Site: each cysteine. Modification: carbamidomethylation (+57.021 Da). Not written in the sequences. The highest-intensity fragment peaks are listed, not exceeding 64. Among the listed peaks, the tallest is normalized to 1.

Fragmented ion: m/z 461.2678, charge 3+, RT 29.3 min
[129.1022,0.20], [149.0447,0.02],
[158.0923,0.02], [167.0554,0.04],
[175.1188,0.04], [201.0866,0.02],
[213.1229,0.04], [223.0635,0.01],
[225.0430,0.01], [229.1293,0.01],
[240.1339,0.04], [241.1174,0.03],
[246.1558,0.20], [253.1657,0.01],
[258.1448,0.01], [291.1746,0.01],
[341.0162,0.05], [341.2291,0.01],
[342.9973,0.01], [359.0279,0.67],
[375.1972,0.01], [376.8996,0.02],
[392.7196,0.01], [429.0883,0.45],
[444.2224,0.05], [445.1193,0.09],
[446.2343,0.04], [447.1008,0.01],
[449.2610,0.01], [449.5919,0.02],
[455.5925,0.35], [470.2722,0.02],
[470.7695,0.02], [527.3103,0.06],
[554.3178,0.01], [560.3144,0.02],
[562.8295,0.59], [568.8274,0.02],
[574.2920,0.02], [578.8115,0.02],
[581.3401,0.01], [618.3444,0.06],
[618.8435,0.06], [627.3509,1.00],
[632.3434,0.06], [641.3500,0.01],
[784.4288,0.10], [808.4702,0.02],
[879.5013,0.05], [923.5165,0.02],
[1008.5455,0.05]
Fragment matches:
175.1188	y1 +R
246.1558	y2 +A
375.1972	y3 +E
446.2343	y4 +A
574.2920	y5 +Q
784.4288	y7 +PL
392.7196	y7^2
470.7695	y8^2 +R
527.3103	y9^2 +L
562.8295	y10^2 +A
627.3509	y11^2 +E
258.1448	b2 +KE
568.8274	b10^2
158.0923	y1-NH3
229.1293	y2-NH3
554.3178	y10-NH3^2
618.3444	y11-H2O^2
618.8435	y11-NH3^2
240.1339	b2-H2O
241.1174	b2-NH3
213.1229	b4-NH3^2
581.3401	b5-NH3
291.1746	b5-NH3^2
560.3144	b10-NH3^2
455.5925	precursor-NH3^3
201.0866	internal EA
341.2291	internal ALR
470.2722	internal EALR
Matches:
  KEALRPLQAEAR, firm
PTMs: none
Chemical formula: C59H104N20O18
Monoisotopic mass: 1380.7837 Da
Precursor error: -1.6 ppm
Explained intensity: 60%
Backbone bonds with an ion: 10 of 11
Protein's organism: Homo sapiens
Stretches of unproven order: P6-L7

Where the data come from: The sample was obtained from Homo sapiens. Precursor fragmentation: HCD.